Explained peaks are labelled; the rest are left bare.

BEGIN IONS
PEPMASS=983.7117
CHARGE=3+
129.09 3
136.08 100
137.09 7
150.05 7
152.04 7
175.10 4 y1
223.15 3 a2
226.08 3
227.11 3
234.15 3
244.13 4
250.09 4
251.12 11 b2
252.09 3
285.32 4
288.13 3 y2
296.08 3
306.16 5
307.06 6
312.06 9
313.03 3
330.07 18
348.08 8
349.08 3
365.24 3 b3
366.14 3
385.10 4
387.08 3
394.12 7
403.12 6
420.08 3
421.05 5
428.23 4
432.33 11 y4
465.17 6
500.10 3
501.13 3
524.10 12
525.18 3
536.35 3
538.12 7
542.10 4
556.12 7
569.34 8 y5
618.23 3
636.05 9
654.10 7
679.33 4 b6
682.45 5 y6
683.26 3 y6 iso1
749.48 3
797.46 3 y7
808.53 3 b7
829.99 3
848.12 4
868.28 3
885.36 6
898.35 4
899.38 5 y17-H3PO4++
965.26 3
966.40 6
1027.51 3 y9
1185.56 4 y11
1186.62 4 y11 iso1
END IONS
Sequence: LHNENAEMDS[+79.9663]DSSSS[+79.9663]GTETDLHGSLR
How sure: 0.10
Also possible: LHNENAEMDSDS[+79.9663]SSS[+79.9663]GTETDLHGSLR (prob. 0.10); LHNENAEMDSDSS[+79.9663]SS[+79.9663]GTETDLHGSLR (prob. 0.10); LHNENAEMDS[+79.9663]DS[+79.9663]SSSGTETDLHGSLR (prob. 0.10)
Positional isomers that this scan does not fully resolve.

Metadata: The biological source of the sample is Mus musculus. Analysis was carried out on Orbitrap Fusion Lumos. The fragment scans are low resolution (about ±0.5 m/z).